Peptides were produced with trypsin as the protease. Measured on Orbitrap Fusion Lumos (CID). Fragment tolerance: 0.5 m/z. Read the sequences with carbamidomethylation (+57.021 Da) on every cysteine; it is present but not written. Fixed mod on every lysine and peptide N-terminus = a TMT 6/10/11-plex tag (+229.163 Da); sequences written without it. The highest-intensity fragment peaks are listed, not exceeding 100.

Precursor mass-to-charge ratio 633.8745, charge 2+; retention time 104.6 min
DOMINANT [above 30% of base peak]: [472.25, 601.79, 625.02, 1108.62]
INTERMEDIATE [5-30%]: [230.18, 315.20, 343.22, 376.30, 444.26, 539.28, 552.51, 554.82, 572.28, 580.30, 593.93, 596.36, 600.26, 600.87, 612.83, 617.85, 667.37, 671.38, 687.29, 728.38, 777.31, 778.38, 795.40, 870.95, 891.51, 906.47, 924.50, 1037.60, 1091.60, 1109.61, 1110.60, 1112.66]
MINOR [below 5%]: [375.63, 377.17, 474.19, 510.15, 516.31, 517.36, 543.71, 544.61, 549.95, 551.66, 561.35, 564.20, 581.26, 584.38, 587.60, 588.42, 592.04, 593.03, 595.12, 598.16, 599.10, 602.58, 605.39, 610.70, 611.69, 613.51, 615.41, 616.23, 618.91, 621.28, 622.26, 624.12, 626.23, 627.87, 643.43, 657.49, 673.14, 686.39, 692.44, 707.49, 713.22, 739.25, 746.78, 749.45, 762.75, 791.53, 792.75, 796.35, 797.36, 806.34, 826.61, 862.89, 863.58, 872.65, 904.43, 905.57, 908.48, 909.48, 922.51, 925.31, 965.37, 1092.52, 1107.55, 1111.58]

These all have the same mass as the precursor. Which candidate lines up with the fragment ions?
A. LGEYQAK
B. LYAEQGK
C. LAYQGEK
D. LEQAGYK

Which one? D, LEQAGYK. Match counts for b and y ions: 5 for A, 5 for B, 5 for C and 12 for D.

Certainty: confident, 99%
Identified fragments:
m/z 315.20: a1+
m/z 343.22: b1+
m/z 376.30: y1+
m/z 377.17: y1+ iso1
m/z 444.26: a2+
m/z 472.25: b2+
m/z 539.28: y2+
m/z 572.28: a3+
m/z 596.36: y3+
m/z 600.26: b3+
m/z 625.02: prec-H2O++
m/z 667.37: y4+
m/z 671.38: b4+
m/z 728.38: b5+
m/z 778.38: y5-NH3+
m/z 795.40: y5+
m/z 796.35: y5+ iso1
m/z 891.51: b6+
m/z 906.47: y6-H2O+
m/z 924.50: y6+
m/z 925.31: y6+ iso1